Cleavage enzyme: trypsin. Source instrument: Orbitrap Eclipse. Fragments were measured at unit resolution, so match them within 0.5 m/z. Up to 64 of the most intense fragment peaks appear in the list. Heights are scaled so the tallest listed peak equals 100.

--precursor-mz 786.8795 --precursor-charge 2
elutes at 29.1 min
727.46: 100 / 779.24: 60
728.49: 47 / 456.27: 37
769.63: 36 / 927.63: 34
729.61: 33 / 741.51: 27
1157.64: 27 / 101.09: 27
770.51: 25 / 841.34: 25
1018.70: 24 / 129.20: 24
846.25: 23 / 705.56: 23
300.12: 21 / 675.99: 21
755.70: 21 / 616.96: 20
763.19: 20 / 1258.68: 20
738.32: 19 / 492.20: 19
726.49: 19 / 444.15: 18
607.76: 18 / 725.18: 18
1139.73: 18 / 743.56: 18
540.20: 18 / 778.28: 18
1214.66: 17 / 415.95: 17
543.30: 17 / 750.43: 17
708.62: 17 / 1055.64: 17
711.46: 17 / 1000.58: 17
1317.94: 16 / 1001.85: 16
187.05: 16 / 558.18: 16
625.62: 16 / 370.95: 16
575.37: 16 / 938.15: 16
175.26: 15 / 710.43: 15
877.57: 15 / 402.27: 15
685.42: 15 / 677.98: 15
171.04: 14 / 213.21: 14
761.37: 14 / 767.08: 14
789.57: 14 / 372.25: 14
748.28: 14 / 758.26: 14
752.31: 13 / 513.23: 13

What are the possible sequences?
VSQTDDSLPSSPPSR, 99%

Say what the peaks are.
175.26 = y1+, 187.05 = b2+, 456.27 = y4+, 513.23 = b5-H2O+, 543.30 = y5+, 710.43 = y7-NH3+, 727.46 = y7+, 728.49 = y7+ iso1, 927.63 = y9+, 1157.64 = y11+, 1214.66 = b12+, 1258.68 = y12+

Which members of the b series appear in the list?
b2 and b12.

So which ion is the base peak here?
Ion y7+ is the peak at m/z 727.46: the last 7 residues (PSSPPSR), charge 1+.